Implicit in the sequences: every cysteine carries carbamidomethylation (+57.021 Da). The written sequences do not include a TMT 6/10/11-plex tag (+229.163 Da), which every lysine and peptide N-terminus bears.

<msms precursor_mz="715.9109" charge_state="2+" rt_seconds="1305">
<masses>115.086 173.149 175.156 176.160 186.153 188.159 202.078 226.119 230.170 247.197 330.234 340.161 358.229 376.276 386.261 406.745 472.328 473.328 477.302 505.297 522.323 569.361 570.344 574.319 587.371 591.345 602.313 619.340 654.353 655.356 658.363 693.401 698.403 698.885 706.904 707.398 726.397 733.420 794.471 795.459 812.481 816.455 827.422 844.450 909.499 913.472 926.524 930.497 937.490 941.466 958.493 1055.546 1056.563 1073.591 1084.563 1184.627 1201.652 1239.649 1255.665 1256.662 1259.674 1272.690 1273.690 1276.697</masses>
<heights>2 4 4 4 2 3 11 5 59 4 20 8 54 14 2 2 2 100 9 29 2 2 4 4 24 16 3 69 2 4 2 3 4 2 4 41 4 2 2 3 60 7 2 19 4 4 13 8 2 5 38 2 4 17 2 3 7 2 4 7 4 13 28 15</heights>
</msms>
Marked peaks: 376.276 y(1) | 473.328 y(2) | 587.371 y(3) | 812.481 y(5) | 406.745 y(5)^2+ | 926.524 y(6) | 1073.591 y(7) | 358.229 b(1) | 505.297 b(2) | 619.340 b(3) | 844.450 b(5) | 958.493 b(6) | 1055.546 b(7) | 569.361 y(3)-H2O | 570.344 y(3)-NH3 | 698.403 y(4)-NH3 | 795.459 y(5)-NH3 | 909.499 y(6)-NH3 | 1056.563 y(7)-NH3 | 602.313 b(3)-NH3 | 827.422 b(5)-NH3 | 941.466 b(6)-NH3 | 330.234 a(1) | 477.302 a(2) | 591.345 a(3) | 816.455 a(5) | 930.497 a(6) | 706.904 precursor-H2O^2+ | 707.398 precursor-NH3^2+ | 226.119 int. PQ | 340.161 int. NPQ | 230.170 tag ion
Rank 1: QFNPQNPK
Estimated confidence: 99%
Formula: C59[13C]8H105N15[15N]2O17 | Theoretical neutral mass: 1429.8083 Da | Matched intensity: 81% | Neutral mass: 1429.807 Da | Residues whose order the peaks leave open: P4-Q5

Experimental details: Source organism: Chryseobacterium sp. P567. Recorded for this sample: strain: WX1; material: cells; time: 24 h; medium: doxycycline degradation medium. The enzyme used for digestion was trypsin. For these measurements the instrument was Orbitrap Exploris 480 and fragmentation was done by HCD.